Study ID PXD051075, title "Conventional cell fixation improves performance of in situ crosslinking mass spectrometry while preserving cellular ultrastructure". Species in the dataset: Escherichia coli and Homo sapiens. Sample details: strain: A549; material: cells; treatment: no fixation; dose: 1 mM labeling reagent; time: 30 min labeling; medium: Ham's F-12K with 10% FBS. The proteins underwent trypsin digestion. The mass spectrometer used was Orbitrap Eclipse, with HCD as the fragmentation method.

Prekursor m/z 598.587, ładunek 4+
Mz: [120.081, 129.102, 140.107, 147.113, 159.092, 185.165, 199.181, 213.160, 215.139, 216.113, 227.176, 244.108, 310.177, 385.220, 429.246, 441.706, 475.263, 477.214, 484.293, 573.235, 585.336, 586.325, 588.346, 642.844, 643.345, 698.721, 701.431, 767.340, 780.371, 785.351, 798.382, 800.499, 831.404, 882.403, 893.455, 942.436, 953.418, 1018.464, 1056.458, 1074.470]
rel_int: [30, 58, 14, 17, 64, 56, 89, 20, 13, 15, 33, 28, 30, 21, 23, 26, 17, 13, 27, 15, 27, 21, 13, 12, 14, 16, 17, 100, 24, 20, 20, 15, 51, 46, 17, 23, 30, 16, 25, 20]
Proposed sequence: IVSGKDYN[+0.9840]VTANSKLVIITAGAR
Est. probability: 30%
Next best: IVSGKDYNVTAN[+0.9840]SKLVIITAGAR (25%); something else (45%)
Positional isomers that this scan does not fully resolve.
Ions assigned for the leading candidate: 185.165 a2+, 213.160 b2+, 475.263 y5+, 701.431 y7+, 800.499 y8+, 588.346 y6+